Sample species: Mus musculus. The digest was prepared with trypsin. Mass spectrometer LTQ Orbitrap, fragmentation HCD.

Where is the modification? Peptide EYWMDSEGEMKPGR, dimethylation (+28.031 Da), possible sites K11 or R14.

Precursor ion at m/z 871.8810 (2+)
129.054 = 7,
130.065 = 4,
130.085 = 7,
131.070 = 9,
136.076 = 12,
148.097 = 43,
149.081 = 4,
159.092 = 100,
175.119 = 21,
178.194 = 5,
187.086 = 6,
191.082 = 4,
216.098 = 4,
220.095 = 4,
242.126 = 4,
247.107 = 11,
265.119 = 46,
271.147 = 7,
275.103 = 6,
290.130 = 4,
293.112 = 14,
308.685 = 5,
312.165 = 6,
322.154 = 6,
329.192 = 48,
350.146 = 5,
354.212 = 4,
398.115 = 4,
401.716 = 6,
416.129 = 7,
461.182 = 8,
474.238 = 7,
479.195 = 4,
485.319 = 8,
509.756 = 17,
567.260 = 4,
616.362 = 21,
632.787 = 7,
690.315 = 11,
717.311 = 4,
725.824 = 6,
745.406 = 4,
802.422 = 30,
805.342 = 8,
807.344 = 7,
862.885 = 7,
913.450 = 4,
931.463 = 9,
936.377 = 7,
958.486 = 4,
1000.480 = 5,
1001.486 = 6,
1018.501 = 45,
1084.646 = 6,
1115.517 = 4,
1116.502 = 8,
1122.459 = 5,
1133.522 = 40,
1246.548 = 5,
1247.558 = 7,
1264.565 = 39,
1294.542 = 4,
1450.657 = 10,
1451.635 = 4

The residue carrying it is K11: EYWMDSEGEMK[+28.0313]PGR. K11 accounts for y1 at 175.119 and y3 at 329.192, which R14 cannot do.

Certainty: 90%
Assignments:
W immonium: 159.092
y3: 329.192
a2: 265.119
y9: 1018.501
y10: 1133.522
y11: 1264.565
y7: 802.422
y1: 175.119
y5: 616.362
y9^2: 509.756
b2: 293.112
Y immonium: 136.076
y12: 1450.657
y8: 931.463
b3-H2O: 461.182
y4: 485.319
y10-NH3: 1116.502
y11-NH3: 1247.558
y11^2: 632.787
GEMK[+28.0313] internal: 474.238
y13^2: 807.344
parent-H2O^2: 862.885
y7^2: 401.716
y9-NH3: 1001.486
y3-NH3: 312.165
y12^2: 725.824
b2-H2O: 275.103
y9-H2O: 1000.480
y11-H2O: 1246.548
b3: 479.195
y12-NH3^2: 717.311
y10-H2O: 1115.517
y10^2: 567.260
y6: 745.406
y8-H2O: 913.450